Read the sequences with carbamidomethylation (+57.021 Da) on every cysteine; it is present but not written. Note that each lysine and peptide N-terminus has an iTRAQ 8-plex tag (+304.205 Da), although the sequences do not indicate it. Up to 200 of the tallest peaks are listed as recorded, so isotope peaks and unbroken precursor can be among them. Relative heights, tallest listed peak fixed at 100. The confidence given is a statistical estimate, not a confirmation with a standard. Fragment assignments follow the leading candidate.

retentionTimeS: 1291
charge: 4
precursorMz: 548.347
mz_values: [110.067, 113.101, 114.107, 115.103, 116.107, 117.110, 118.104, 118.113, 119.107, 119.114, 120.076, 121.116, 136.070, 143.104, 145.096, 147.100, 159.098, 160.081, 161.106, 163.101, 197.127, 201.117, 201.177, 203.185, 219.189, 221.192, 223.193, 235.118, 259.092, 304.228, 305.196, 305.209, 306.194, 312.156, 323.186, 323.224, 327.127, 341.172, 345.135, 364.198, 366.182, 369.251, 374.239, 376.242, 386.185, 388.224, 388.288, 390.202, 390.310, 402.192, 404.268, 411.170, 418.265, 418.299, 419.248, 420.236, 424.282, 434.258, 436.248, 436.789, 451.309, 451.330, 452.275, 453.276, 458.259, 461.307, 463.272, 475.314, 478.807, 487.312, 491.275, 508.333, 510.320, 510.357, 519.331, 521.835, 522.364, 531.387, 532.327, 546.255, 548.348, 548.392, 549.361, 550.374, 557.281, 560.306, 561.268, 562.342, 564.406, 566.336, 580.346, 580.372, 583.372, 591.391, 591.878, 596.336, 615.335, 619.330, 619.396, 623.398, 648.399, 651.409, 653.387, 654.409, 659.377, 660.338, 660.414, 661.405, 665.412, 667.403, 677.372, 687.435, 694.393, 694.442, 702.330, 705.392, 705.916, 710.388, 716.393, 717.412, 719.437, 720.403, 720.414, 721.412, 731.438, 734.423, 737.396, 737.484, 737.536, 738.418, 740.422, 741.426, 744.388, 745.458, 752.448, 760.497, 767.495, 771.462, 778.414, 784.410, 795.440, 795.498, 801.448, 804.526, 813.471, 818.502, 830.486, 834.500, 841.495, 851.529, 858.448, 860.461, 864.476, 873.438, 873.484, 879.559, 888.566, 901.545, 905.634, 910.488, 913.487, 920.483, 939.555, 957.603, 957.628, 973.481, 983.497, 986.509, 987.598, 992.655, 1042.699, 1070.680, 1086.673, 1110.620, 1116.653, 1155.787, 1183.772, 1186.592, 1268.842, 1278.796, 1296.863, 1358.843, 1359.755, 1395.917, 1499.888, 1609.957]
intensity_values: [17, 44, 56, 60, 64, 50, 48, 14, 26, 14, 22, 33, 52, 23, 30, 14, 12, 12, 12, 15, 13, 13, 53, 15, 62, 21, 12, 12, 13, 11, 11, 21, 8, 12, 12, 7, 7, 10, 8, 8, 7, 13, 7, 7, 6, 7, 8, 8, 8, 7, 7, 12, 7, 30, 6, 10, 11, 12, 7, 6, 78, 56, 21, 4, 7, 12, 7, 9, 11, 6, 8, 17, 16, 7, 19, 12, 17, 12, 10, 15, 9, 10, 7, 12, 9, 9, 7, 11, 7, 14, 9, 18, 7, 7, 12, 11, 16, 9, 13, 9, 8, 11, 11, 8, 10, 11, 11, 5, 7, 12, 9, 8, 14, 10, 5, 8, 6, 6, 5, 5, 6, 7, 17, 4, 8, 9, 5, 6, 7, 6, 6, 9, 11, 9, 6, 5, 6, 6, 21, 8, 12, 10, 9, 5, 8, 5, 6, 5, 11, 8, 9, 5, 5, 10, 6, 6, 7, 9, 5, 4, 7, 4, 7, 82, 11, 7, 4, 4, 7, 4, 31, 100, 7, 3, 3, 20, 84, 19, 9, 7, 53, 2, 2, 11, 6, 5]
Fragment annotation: 580.372 is y2 +EK, 694.393 is y3 +N, 795.440 is y4 +T, 957.603 is b3 +KYG, 1070.680 is b4 +I, 1183.772 is b5 +L, 1296.863 is b6 +L, 1395.917 is b7 +V, 562.342 is y2-H2O, 677.372 is y3-NH3, 778.414 is y4-NH3, 583.372 is b5-H2O²⁺, 548.348 is precursor⁴⁺, 114.107 is reporter ion, 115.103 is reporter ion, 116.107 is reporter ion, 117.110 is reporter ion, 118.104 is reporter ion, 118.113 is reporter ion, 119.107 is reporter ion, 119.114 is reporter ion, 121.116 is reporter ion
Proposed sequence: KYGILLVTNEK (99%)
Mods: only the fixed ones
Calculated mass: 2189.3552 Da
Backbone bonds with an ion: 7 of 10
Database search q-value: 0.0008
Measured neutral mass: 2189.359 Da

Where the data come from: The specimen is from Arachis hypogaea. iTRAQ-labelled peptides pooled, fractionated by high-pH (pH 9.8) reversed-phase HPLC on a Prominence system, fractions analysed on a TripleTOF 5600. Conditions of this sample: run type: fraction series; material: shell; extract: high-pH reversed-phase peptide fraction; itraq channels: mixed treatment conditions. Protein digestion was performed with trypsin. Spectrometer: TripleTOF 5600.